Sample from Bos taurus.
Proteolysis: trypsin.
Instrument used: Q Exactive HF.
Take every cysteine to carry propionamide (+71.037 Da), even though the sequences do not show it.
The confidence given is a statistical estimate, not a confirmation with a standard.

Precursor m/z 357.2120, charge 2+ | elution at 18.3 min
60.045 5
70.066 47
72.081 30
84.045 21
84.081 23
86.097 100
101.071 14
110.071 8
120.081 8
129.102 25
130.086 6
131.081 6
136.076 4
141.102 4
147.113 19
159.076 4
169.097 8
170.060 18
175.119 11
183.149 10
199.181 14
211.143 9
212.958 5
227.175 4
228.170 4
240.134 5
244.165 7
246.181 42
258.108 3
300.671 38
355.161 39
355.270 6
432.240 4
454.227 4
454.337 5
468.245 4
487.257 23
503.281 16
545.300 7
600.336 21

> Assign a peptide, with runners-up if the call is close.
{"LPAADVK": "firm, 98%"}

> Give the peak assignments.
imm(P) = 70.066 | imm(V) = 72.081 | imm(K-NH3) = 84.081 | imm(L/I) = 86.097 | y1-H2O+ = 129.102 | y1-NH3+ = 130.086 | PA-CO internal = 141.102 | y1+ = 147.113 | PA internal = 169.097 | a2+ = 183.149 | b2+ = 211.143 | y2-H2O+ = 228.170 | PAA internal = 240.134 | y2+ = 246.181 | AAD internal = 258.108 | y6++ = 300.671 | PAAD internal = 355.161 | y4+ = 432.240 | PAADV internal = 454.227 | b5+ = 468.245 | y5+ = 503.281 | y6+ = 600.336

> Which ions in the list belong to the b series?
b2 and b5.

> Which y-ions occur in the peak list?
y1, y2, y4, y5 and y6.